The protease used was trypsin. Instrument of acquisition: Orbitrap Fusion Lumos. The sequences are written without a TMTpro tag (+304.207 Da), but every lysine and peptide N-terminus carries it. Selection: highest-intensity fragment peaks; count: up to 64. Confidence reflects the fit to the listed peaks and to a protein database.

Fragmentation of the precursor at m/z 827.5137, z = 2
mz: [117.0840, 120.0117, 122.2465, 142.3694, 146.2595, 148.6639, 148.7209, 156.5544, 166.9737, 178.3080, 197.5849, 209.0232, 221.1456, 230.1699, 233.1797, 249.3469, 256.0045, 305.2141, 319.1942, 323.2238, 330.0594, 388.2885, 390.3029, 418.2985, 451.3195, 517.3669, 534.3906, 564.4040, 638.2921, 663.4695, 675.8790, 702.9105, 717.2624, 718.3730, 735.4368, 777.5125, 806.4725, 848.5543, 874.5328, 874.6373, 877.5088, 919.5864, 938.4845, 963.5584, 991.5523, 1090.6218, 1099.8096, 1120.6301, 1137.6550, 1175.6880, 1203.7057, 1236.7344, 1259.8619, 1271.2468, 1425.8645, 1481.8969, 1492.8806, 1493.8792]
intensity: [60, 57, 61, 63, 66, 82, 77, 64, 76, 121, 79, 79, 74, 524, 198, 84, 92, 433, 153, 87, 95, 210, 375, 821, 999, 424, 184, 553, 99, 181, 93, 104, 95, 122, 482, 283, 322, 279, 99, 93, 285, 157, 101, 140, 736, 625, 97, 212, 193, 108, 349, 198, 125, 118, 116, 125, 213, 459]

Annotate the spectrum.
451.3195 [y1] | 418.2985 [b1] | 991.5523 [b6] | 1090.6218 [b7] | 564.4040 [y2] | 735.4368 [b3] | 305.2141 [whole tag] | 517.3669 [b2] | 390.3029 [a1] | 1203.7057 [b8] | 806.4725 [b4] | 877.5088 [b5] | 777.5125 [y4] | 848.5543 [y5] | 1120.6301 [y7-NH3] | 1236.7344 [y8] | 1137.6550 [y7] | 663.4695 [y3] | 919.5864 [y6] | 963.5584 [a6]

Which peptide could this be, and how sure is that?
LVW[Dioxidation]AANVLK (confidence 0.90)